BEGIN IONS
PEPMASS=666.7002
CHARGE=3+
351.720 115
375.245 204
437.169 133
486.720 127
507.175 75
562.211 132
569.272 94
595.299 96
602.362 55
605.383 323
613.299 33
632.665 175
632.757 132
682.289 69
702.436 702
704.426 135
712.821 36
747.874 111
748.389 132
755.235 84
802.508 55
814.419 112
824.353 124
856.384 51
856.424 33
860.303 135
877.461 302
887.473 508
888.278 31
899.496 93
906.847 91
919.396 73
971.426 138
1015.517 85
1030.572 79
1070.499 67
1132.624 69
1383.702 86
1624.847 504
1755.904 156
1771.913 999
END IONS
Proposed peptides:
#1 LIFIQDHTNDVPLFLGR (prob. 75%)
#2 anything else (prob. 25%)
Precursor neutral mass: 1997.079 Da
Marked peaks: 1771.913 is y15, 702.436 is y6, 1624.847 is y14, 605.383 is y5, 877.461 is y15-H2O++, 351.720 is y6++, 747.874 is y13-NH3++, 899.496 is y8-NH3, 1383.702 is y12, 1030.572 is y9

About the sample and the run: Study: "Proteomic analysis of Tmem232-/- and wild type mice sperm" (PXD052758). Organism of origin: Mus musculus. Sample conditions: material: sperm from caudal epididymis; time: 8 weeks old; multiplexed genotypes: Tmem232 knockout and wild type. The enzyme used for digestion was trypsin. Tandem mass spectra were obtained on timsTOF Pro. Note that fragments of known charge are reported as if singly charged.